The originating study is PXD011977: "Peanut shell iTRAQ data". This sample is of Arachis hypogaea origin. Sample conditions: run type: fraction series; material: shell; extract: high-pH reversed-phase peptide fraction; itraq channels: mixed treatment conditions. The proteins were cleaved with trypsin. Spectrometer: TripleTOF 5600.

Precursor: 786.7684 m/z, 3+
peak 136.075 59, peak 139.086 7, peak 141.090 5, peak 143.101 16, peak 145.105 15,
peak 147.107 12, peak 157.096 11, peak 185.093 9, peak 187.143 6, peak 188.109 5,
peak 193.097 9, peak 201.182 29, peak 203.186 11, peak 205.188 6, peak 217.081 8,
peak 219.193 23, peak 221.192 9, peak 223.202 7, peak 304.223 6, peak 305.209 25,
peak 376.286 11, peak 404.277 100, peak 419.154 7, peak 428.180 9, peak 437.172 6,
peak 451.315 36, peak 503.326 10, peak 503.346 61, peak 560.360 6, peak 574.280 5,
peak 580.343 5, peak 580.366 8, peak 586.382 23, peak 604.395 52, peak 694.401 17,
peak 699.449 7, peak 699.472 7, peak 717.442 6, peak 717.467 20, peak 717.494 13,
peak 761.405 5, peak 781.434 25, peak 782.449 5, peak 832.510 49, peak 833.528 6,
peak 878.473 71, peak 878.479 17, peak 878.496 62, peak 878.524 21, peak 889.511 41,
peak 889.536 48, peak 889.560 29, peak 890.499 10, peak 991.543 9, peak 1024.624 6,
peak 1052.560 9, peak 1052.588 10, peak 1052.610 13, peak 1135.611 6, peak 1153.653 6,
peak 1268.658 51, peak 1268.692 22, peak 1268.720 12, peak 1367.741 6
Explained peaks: y1 +K[iTRAQ8plex] (451.315), y2 +E (580.366), y3 +N (694.401), y4 +S (781.434), y5 +P (878.496), b1 +[iTRAQ8plex]-V (404.277), b2 +V (503.346), b3 +T (604.395), b4 +I (717.494), b5 +D (832.510), b6 +G (889.536), b7 +Y (1052.588), b8 +T (1153.653), b9 +D (1268.658), b10 +V (1367.741), b3-H2O (586.382), b4-H2O (699.472), b8-H2O (1135.611), a1 (376.286), int(PS-CO) (157.096), int(PS) (185.093), int(TD) (217.081), imm. Y (136.075), tag ion (305.209)
Proposed sequence: [iTRAQ8plex]-VVTIDGYTDVLPSNEK[iTRAQ8plex]
ID confidence: 0.99
Modifications: an iTRAQ 8-plex tag on the N-terminus and an iTRAQ 8-plex tag on K16 | Molecular formula: C91[13C]14H172N24[15N]2O34 | Monoisotopic mass: 2357.2940 Da | Error: -4.5 ppm | Intensity explained: 57% | Bond coverage: 15 of 15 | Order not fixed by the main ion series: none